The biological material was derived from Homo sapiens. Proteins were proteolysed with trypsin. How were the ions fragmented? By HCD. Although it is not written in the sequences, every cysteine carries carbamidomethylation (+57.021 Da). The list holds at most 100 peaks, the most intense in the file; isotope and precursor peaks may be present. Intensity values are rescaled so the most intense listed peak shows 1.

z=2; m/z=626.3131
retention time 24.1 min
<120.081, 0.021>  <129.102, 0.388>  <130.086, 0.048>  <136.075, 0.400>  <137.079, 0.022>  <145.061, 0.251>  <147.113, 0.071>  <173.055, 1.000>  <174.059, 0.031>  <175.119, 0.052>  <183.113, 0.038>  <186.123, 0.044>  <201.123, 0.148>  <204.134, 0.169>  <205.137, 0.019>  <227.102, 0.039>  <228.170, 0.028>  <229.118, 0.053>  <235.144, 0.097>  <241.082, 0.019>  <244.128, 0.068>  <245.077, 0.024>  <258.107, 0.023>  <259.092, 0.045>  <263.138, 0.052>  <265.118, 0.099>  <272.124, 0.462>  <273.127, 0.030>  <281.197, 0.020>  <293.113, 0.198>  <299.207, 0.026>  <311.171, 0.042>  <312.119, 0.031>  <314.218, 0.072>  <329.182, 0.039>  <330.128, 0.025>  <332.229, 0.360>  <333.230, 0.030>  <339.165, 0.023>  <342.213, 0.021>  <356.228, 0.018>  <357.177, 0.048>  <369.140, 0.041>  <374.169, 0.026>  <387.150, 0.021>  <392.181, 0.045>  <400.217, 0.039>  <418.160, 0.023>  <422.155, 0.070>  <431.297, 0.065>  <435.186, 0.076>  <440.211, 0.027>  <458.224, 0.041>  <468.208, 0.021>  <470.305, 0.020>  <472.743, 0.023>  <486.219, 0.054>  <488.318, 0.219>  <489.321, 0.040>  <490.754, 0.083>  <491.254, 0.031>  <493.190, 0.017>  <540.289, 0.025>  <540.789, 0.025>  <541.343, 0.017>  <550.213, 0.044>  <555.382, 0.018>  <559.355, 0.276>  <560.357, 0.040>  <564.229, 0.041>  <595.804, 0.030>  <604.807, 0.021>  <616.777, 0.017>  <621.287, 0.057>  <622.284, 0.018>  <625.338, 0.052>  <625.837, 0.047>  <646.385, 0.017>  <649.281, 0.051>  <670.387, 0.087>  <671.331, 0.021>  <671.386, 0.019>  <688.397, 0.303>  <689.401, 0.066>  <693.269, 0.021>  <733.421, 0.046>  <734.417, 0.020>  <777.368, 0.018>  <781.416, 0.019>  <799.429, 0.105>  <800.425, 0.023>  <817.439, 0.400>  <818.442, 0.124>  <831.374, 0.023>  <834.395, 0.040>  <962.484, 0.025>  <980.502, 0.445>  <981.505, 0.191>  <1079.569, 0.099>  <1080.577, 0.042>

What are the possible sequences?
(+43.01)-EVYEEAGVKGK, confident

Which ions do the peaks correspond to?
129.102: y1-H2O
130.086: y1-NH3
136.075: Y immonium
137.079: Y immonium isotope
145.061: a1
147.113: y1
173.055: b1
174.059: b1 isotope
186.123: y2-H2O
204.134: y2
205.137: y2 isotope
228.170: VK internal
235.144: VY-CO internal
241.082: EE-H2O internal
244.128: a2
258.107: EAG internal
259.092: EE internal
263.138: VY internal
265.118: YE-CO internal
272.124: b2
273.127: b2 isotope
293.113: YE internal
312.119: EEA-H2O internal
314.218: y3-H2O
330.128: EEA internal
332.229: y3
333.230: y3 isotope
342.213: GVKG internal
356.228: AGVK internal
357.177: EAGV internal
374.169: VYE-H2O internal
387.150: EEAG internal
392.181: VYE internal
400.217: y8-H2O++
422.155: YEE internal
431.297: y4
435.186: b3
488.318: y5
489.321: y5 isotope
490.754: y9++
491.254: y9++ isotope
493.190: YEEA internal
540.289: y10++
540.789: y10++ isotope
559.355: y6
560.357: y6 isotope
564.229: b4
670.387: y7-H2O
671.386: y7-H2O isotope
688.397: y7
689.401: y7 isotope
693.269: b5
799.429: y8-H2O
800.425: y8-H2O isotope
817.439: y8
818.442: y8 isotope
962.484: y9-H2O
980.502: y9
981.505: y9 isotope
1079.569: y10
1080.577: y10 isotope